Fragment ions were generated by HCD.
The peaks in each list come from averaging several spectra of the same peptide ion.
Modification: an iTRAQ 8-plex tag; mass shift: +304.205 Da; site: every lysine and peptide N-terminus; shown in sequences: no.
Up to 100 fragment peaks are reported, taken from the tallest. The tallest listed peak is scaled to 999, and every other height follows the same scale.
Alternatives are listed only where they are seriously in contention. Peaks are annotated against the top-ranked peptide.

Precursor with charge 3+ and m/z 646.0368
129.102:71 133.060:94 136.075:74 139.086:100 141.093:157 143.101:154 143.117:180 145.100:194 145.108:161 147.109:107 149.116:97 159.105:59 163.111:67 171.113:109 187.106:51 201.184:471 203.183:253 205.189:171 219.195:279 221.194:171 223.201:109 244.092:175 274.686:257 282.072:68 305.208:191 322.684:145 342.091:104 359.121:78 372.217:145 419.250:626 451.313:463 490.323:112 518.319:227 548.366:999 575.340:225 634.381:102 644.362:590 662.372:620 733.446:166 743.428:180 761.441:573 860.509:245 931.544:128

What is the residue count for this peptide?
The peptide is 13 residues long.

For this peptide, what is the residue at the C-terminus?
Residue: lysine (K).

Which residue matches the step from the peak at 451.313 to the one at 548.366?
Here the gap is 97.053, a match for proline (P) with its residue mass of 97.053.

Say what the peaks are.
mz,ion
451.313,y1
548.366,y2
274.686,y2++
419.250,b1
518.319,b2
575.340,b3
662.372,b4
761.441,b5
860.509,b6
931.544,b7
644.362,b4-H2O
743.428,b5-H2O
490.323,a2
634.381,a4
733.446,a5
143.117,int(VA-CO)
171.113,int(VA)
187.106,int(SV)
244.092,int(DQ)
359.121,int(DQD)
305.208,whole tag

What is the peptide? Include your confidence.
NVGSVVAVDQDPK (very strong)

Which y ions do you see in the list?
y1 and y2.

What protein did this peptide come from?
Photosystem I reaction center subunit IV A, chloroplastic (PSAE1, Q9S831), residues 99 to 111 (shared; other genes: 1).